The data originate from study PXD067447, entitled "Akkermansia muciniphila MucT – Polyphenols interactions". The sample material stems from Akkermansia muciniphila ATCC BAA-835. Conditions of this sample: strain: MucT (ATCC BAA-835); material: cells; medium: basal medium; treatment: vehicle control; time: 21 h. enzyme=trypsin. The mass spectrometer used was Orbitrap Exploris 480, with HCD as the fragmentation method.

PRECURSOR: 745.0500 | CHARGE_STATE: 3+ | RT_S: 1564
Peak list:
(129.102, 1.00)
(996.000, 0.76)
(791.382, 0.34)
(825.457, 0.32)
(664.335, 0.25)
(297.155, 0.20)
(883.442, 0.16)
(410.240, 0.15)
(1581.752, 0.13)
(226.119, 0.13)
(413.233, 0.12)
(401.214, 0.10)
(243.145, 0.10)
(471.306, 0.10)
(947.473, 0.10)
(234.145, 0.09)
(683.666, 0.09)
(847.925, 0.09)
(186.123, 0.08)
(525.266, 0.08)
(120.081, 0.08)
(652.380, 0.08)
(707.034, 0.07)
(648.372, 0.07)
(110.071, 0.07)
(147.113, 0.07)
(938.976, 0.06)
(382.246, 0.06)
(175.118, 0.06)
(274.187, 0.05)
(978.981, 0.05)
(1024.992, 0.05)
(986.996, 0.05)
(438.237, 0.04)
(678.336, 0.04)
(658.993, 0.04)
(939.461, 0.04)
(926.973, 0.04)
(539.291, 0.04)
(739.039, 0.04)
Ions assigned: {"y(1) +K": 147.113, "y(2) +S": 234.145, "y(4) +GF": 438.237, "y(5) +S": 525.266, "y(12)^2": 678.336, "y(14) +PE": 1581.752, "y(14)^2": 791.382, "y(15)^2 +I": 847.925, "y(16)^2 +A": 883.442, "y(17)^2 +Q": 947.473, "y(18)^2 +P": 996.000, "y(18)^3": 664.335, "y(19)^3 +K": 707.034, "b(3) +GGK": 243.145, "b(6) +PQA": 539.291, "b(7) +I": 652.380, "b(18)^2": 926.973, "y(1)-H2O": 129.102, "y(18)-H2O^2": 986.996, "b(3)-NH3": 226.119, "precursor-H2O^3": 739.039, "internal-GK": 186.123, "internal-PQA": 297.155, "internal-PQAI": 410.240, "F immonium": 120.081}
Sequences that fit:
1. GGKPQAIPESERECLISGFSK (very strong)
Formula: C96H157N27O32S
Source protein: Thioesterase superfamily protein (Amuc_0310, B2UMU6)
Organism: Akkermansia muciniphila
Residues whose order the peaks leave open: P8-E9, S10-I16